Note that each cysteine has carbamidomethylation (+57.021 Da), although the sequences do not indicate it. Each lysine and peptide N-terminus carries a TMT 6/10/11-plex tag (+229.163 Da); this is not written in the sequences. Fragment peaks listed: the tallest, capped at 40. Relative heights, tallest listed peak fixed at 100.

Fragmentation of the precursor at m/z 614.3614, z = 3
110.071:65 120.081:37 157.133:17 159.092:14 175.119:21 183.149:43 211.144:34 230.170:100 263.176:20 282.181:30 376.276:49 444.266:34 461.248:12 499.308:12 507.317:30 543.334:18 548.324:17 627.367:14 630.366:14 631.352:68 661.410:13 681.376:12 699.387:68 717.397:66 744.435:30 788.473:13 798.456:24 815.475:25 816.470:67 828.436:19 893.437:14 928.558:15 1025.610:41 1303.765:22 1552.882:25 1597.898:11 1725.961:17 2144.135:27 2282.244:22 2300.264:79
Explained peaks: 175.119 y1+ +R; 461.248 y4+ +TGQ; 631.352 y6+ +GL; 744.435 y7+ +I; 815.475 y8+ +A; 928.558 y9+ +L; 1025.610 y10+ +P; 444.266 b2+ +VD; 543.334 b3+ +V; 630.366 b4+ +S; 717.397 b5+ +S; 816.470 b6+ +V; 699.387 b5-H2O+; 798.456 b6-H2O+; 788.473 a6+; 183.149 int(PL-CO); 211.144 int(PL); 282.181 int(PLA); 230.170 cleaved tag
Best match: VDVSSVPLAIGLTGQR (prob. 0.99)
Modifications: only the fixed ones
Molecular formula: C78[13C]4H142N21[15N]O25
Theoretical neutral mass: 1840.0621 Da
Precursor mass error: +0.1 ppm
Intensity explained: 57%
Cleavages seen: 11 of 15
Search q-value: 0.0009
From protein: RNA-binding protein 39 (RBM39, Q14498)
Position in protein: 202-217
Taxon: Homo sapiens

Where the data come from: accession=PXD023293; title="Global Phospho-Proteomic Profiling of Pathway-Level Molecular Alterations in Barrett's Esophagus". The biological material was derived from Homo sapiens. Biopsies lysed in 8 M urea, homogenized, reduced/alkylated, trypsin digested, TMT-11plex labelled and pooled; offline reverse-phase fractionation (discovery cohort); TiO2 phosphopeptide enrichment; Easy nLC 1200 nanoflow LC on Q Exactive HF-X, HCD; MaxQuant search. The digest was prepared with trypsin. Recorded on Q Exactive HF-X. Fragment m/z values are singly charged equivalents where a charge could be assigned, and as recorded otherwise.